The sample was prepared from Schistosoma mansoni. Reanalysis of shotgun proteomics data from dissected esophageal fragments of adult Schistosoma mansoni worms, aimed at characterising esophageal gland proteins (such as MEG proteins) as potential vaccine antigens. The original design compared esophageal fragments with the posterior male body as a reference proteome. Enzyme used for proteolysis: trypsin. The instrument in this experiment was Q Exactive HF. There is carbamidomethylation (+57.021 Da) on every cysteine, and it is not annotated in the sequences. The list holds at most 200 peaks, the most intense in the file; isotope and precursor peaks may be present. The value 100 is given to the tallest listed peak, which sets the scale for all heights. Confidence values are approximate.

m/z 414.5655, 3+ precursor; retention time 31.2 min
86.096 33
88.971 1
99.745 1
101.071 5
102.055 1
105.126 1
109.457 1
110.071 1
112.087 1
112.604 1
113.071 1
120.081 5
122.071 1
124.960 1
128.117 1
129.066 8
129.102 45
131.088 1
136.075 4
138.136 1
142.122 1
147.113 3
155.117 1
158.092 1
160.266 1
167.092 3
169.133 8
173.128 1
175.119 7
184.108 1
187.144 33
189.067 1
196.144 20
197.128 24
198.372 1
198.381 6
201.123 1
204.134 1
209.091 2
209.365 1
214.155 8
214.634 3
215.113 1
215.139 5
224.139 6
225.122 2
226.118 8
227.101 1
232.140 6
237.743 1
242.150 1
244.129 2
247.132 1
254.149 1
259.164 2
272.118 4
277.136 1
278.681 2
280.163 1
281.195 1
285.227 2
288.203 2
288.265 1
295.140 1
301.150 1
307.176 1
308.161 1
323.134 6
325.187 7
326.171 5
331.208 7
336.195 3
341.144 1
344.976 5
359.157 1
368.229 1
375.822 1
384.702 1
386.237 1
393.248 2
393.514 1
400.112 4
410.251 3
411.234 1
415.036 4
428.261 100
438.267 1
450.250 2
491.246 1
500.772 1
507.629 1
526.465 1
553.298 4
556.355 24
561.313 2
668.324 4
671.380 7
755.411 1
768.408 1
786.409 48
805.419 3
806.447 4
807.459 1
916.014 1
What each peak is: 175.119 (y(1)), 232.140 (y(2)), 331.208 (y(3)), 428.261 (y(4)), 214.634 (y(4)^2+), 556.355 (y(5)), 278.681 (y(5)^2+), 671.380 (y(6)), 336.195 (y(6)^2+), 786.409 (y(7)), 450.250 (y(8)^2+), 500.772 (y(9)^2+), 242.150 (b(2)), 158.092 (y(1)-17), 215.113 (y(2)-17), 410.251 (y(4)-18), 411.234 (y(4)-17), 384.702 (y(7)-18^2+), 224.139 (b(2)-18), 225.122 (b(2)-17), 325.187 (b(3)-18), 326.171 (b(3)-17), 438.267 (b(4)-18), 553.298 (b(5)-18), 668.324 (b(6)-18), 101.071 (a(1)), 214.155 (a(2)), 169.133 (internal PV-28), 187.144 (internal IT-28), 197.128 (internal PV), 215.139 (internal IT), 244.129 (internal DK), 254.149 (internal PVG), 359.157 (internal N[Deamidated]DK), 86.096 (L/I immonium), 112.087 (R-17 immonium)
Peptide call: QITIN[Deamidated]DKPVGR (0.99)
Formula: C53H92N16O18 | Mass error: -2.3 ppm | Explained intensity: 67% | Backbone bonds with an ion: 9 of 10 | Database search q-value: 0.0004